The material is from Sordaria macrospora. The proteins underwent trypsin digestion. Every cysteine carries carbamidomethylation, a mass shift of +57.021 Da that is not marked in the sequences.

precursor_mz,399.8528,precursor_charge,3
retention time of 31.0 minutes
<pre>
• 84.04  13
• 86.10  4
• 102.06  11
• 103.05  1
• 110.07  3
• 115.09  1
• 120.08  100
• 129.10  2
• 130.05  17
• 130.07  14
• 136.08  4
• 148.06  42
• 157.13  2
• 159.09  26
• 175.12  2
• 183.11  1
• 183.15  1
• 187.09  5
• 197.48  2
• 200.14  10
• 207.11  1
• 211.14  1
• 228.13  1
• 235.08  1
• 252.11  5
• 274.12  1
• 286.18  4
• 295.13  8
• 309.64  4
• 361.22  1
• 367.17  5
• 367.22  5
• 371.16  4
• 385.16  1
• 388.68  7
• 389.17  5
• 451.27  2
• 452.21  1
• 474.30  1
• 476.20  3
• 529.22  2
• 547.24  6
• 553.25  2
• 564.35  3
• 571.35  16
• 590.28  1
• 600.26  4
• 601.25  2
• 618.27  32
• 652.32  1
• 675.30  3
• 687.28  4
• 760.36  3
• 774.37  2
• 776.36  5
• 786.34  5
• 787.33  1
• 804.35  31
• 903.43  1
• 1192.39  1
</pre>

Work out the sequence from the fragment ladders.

The 3+ precursor ion, m/z 399.8528, has neutral mass 1196.537 Da.

b ladder as read from the N-terminus, with a proton (1.007) as the base:
b2 252.11: +251.10 = maybe H + N; order not shown
b3 389.17: +137.06 = H
b4 476.20: +87.03 = S
b5 547.24: +71.04 = A
b6 618.27: +71.03 = A
b7 804.35: +186.08 = W
b8 903.43: +99.08 = V
Subtracting water and the last b ion from MH+: 276.10 = maybe E + F; order not shown

What the steps support is [gap 251.10]HSAAWV[gap 276.10]; they leave the rest open.

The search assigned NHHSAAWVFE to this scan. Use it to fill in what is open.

The gap of 251.10 is NH, calculated 251.102.
The gap of 276.10 is FE, calculated 276.111.
Whole peptide: calculated 1196.536 Da, measured 1196.537.

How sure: very high, 99%
Labelled peaks: 120.08 F immonium; 148.06 y1; 618.27 b6; 804.35 b7; 159.09 W immonium; 130.05 y1-H2O; 84.04 E-H2O immonium; 102.06 E immonium; 295.13 y2; 547.24 b5; 389.17 b3; 786.34 b7-H2O; 252.11 b2; 776.36 a7; 371.16 b3-H2O; 600.26 b6-H2O; 309.64 b6++; 110.07 H immonium; 476.20 b4; 601.25 b6-NH3; 529.22 b5-H2O; 903.43 b8; 787.33 b7-NH3; 590.28 a6; 274.12 b5++; 452.21 b8++; 235.08 b2-NH3